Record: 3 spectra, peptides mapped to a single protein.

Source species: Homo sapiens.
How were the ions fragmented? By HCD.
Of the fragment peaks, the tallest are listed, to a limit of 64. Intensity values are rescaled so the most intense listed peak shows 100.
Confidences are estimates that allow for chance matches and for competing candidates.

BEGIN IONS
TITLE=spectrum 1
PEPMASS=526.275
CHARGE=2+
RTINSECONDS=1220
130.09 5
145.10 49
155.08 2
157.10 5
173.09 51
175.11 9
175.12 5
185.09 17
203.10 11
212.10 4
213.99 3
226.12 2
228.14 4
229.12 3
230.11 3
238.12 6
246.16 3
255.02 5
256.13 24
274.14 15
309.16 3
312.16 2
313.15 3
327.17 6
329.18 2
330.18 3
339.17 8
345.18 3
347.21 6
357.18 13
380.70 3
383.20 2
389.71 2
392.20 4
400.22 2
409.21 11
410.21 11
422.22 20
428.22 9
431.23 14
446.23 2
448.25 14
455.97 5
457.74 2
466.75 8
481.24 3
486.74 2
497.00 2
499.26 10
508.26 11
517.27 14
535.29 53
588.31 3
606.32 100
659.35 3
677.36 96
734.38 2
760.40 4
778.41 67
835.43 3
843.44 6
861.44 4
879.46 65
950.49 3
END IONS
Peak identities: 175.12 = y1 +R, 246.16 = y2 +A, 347.21 = y3 +T, 448.25 = y4 +T, 535.29 = y5 +S, 606.32 = y6 +A, 677.36 = y7 +A, 778.41 = y8 +T, 389.71 = y8^2, 879.46 = y9 +T, 950.49 = y10 +A, 173.09 = b2 +TA, 274.14 = b3 +T, 446.23 = b5 +TA, 330.18 = y3-NH3, 431.23 = y4-NH3, 588.31 = y6-H2O, 659.35 = y7-H2O, 760.40 = y8-H2O, 380.70 = y8-H2O^2, 861.44 = y9-H2O, 466.75 = y10-H2O^2, 155.08 = b2-H2O, 256.13 = b3-H2O, 357.18 = b4-H2O, 428.22 = b5-H2O, 499.26 = b6-H2O, 145.10 = a2, 175.11 = int TT-CO, 185.09 = int TT-H2O, 203.10 = int TT, 212.10 = int AAS-H2O, 230.11 = int AAS, 345.18 = int ATTA
Peptide: TATTAASTTAR
Chance of being right: 99%

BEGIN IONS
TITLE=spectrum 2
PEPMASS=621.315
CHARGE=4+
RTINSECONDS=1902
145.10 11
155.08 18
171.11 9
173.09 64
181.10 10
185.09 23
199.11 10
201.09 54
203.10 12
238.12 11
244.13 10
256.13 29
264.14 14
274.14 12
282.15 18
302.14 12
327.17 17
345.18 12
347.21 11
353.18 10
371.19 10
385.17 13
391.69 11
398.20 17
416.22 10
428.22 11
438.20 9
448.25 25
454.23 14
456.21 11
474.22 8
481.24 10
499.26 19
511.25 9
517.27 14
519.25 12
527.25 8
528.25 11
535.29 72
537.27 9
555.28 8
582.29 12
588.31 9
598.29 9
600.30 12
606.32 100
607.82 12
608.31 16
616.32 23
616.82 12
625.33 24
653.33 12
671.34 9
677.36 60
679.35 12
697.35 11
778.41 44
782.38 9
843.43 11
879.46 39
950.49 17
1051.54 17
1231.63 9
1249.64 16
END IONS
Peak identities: 347.21 = y3 +TAR, 448.25 = y4 +T, 535.29 = y5 +S, 606.32 = y6 +A, 677.36 = y7 +A, 778.41 = y8 +T, 879.46 = y9 +T, 950.49 = y10 +A, 1051.54 = y11 +T, 1249.64 = y13 +PT, 625.33 = y13^2, 201.09 = b2 +AE, 302.14 = b3 +T, 474.22 = b5 +TA, 588.31 = y6-H2O, 1231.63 = y13-H2O, 616.32 = y13-H2O^2, 385.17 = b4-H2O, 456.21 = b5-H2O, 527.25 = b6-H2O, 173.09 = a2, 274.14 = a3, 171.11 = int PT-CO, 181.10 = int PT-H2O, 185.09 = int TT-H2O, 199.11 = int PT, 203.10 = int TT, 244.13 = int TAA, 345.18 = int TTAA, 371.19 = int APTT
Peptide: AETTAAATTATTAAPTTATTAASTTAR
Chance of being right: 99%

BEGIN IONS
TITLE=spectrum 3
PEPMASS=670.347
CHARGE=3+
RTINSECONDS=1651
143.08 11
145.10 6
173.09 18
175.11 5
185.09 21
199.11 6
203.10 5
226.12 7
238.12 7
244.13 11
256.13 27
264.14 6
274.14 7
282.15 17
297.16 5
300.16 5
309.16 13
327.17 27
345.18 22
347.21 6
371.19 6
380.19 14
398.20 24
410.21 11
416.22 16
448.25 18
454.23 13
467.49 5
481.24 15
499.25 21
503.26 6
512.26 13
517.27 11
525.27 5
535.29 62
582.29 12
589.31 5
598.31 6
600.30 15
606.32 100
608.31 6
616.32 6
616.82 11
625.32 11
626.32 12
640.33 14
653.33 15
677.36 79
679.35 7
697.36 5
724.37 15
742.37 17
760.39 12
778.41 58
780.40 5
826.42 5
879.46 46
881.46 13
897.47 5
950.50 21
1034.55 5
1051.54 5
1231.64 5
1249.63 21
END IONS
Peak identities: 347.21 = y3 +TAR, 448.25 = y4 +T, 535.29 = y5 +S, 606.32 = y6 +A, 677.36 = y7 +A, 778.41 = y8 +T, 879.46 = y9 +T, 950.50 = y10 +A, 1051.54 = y11 +T, 625.32 = y13^2 +PT, 589.31 = y19^3, 143.08 = b2 +AA, 244.13 = b3 +T, 345.18 = b4 +T, 416.22 = b5 +A, 517.27 = b6 +T, 760.39 = b9 +TAA, 1231.64 = y13-H2O, 616.32 = y13-H2O^2, 226.12 = b3-H2O, 327.17 = b4-H2O, 398.20 = b5-H2O, 499.25 = b6-H2O, 600.30 = b7-H2O, 742.37 = b9-H2O, 145.10 = int AT-CO, 173.09 = int AT, 175.11 = int TT-CO, 185.09 = int TT-H2O, 199.11 = int PT, 203.10 = int TT, 256.13 = int ATT-H2O, 274.14 = int ATT, 282.15 = int PTT-H2O, 300.16 = int PTT, 371.19 = int APTT
Peptide: AATTATTAAPTTATTAASTTAR
Chance of being right: 99%

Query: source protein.
Mucin-like protein 1 (MUCL1, Q96DR8).

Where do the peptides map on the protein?
AETTAAATTATTAAPTTATTAASTTAR (44-70), AATTATTAAPTTATTAASTTAR (49-70), TATTAASTTAR (60-70).

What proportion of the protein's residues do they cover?
The coverage comes to 27 of 90 residues, or 30%.